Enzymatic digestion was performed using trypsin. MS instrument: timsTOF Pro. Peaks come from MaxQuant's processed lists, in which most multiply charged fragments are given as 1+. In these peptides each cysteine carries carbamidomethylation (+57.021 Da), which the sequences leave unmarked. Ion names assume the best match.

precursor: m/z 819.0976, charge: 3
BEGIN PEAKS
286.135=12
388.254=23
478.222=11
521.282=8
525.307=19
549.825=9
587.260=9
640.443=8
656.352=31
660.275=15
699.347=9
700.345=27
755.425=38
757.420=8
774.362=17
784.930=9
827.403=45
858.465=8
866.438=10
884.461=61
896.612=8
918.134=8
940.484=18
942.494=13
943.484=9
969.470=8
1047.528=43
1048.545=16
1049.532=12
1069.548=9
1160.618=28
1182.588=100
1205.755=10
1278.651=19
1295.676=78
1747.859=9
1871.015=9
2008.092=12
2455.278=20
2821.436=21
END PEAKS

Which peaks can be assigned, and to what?
388.254 y3 +LQK
525.307 y4 +H
656.352 y5 +M
755.425 y6 +V
884.461 y7 +E
1047.528 y8 +Y
1160.618 y9 +L
286.135 b3 +VDA
699.347 b6 +YHL
827.403 b7 +Q
940.484 b8 +L
1182.588 b10 +QN
1295.676 b11 +L
866.438 y7-H2O
1278.651 b11-NH3
2455.278 precursor

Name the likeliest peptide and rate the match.
VDAYHLQLQNLLYEVMHLQK
ID confidence: 99%

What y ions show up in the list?
y3, y4, y5, y6, y7, y8 and y9.

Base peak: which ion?
mz=1182.588; ion=b10; description=the first 10 residues (VDAYHLQLQN), charge 1+

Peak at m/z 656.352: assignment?
m/z 656.352 is due to y5, that is, the last 5 residues (MHLQK), charge 1+.